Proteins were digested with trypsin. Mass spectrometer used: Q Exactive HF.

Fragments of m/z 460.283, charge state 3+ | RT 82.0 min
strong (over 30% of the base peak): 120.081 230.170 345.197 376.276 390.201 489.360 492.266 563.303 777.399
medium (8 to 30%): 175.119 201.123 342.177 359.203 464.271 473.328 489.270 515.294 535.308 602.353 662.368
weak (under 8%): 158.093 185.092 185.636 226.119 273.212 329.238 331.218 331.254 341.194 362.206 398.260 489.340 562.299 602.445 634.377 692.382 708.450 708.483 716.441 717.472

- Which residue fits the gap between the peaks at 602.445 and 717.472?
  A gap of 115.027 fits aspartate (D), residue mass 115.027.

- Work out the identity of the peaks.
  y1+ 376.276 | y2+ 489.360 | y3+ 602.445 | y4+ 717.472 | b1+ 345.197 | b2+ 492.266 | b3+ 563.303 | b4+ 662.368 | b5+ 777.399 | a2+ 464.271 | a3+ 535.308 | a4+ 634.377 | imm(F) 120.081 | cleaved tag 230.170

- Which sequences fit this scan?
  [TMT6plex]-DFAVDIIK[TMT6plex], near certain

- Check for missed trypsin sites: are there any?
  Zero.

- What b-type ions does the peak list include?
  b1, b2, b3, b4 and b5.

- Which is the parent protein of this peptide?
  Inorganic pyrophosphatase (Ppa1, Q9D819), residues 214 to 221.